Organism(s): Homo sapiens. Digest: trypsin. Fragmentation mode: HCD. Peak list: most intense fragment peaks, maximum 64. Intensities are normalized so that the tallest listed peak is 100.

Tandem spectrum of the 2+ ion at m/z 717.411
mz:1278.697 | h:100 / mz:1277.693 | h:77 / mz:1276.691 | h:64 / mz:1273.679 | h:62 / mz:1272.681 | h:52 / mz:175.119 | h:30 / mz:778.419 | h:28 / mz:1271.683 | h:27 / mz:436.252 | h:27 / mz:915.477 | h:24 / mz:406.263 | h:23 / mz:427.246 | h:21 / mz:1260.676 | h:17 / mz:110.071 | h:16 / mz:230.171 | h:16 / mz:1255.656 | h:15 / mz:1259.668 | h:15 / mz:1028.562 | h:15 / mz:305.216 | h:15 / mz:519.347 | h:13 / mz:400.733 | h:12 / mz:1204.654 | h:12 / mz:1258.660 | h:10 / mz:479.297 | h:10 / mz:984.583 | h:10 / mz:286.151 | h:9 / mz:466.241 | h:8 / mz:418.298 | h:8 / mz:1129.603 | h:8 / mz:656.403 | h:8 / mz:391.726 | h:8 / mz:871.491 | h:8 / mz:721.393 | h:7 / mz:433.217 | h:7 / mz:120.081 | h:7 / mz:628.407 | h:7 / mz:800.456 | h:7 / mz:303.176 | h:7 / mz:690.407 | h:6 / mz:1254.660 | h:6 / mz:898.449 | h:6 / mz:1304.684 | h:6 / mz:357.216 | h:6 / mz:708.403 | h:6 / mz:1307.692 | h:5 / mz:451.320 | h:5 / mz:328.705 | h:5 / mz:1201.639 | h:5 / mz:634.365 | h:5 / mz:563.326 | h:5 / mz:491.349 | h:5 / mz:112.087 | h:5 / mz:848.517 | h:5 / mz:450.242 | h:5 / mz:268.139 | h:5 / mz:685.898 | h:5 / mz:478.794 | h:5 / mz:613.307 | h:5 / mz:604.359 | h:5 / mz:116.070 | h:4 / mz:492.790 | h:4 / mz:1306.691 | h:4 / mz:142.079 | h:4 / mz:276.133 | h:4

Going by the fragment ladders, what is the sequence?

The neutral mass of the precursor (m/z 717.411, 2+) is 1432.807 Da.

y-ion series, C-terminus onward, starting at 19.018 (water plus a proton):
y1 175.119: +156.101 = R
y2 303.176: +128.057 = Q
y3 450.242: +147.066 = F
y4 563.326: +113.084 = L/I
y5 634.365: +71.039 = A
y6 721.393: +87.028 = S
y7 778.419: +57.026 = G
y8 915.477: +137.058 = H
y9 1028.562: +113.085 = L/I
From the final y ion to the whole peptide (MH+): 405.25 = T with the terminal +304.21

b fragments, read from the N-terminus, starting with one proton (1.007):
b1 406.263: +405.256 = T with the terminal +304.21
b2 519.347: +113.084 = L/I
b3 656.403: +137.056 = H
b5 800.456: +144.053 = a gap consistent with G + S
b6 871.491: +71.035 = A
b7 984.583: +113.092 = L/I
From the end of the b ladder to the whole peptide (MH+, less water): 431.22 = residues left unassigned

[TMTpro]-TLHGSALFQR is the matched peptide, and its calculated mass is 1432.811 Da. The ladders do not distinguish L from I.

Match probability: 0.99
Peaks accounted for: 175.119 -> y1 | 303.176 -> y2 | 450.242 -> y3 | 563.326 -> y4 | 634.365 -> y5 | 721.393 -> y6 | 778.419 -> y7 | 915.477 -> y8 | 1028.562 -> y9 | 406.263 -> b1 | 519.347 -> b2 | 656.403 -> b3 | 800.456 -> b5 | 400.733 -> b5++ | 871.491 -> b6 | 436.252 -> b6++ | 984.583 -> b7 | 492.790 -> b7++ | 286.151 -> y2-NH3 | 433.217 -> y3-NH3 | 898.449 -> y8-NH3 | 391.726 -> b5-H2O++ | 427.246 -> b6-H2O++ | 491.349 -> a2 | 628.407 -> a3 | 708.403 -> p-H2O++ | 110.071 -> immonium H | 112.087 -> immonium R-NH3 | 120.081 -> immonium F | 305.216 -> intact tag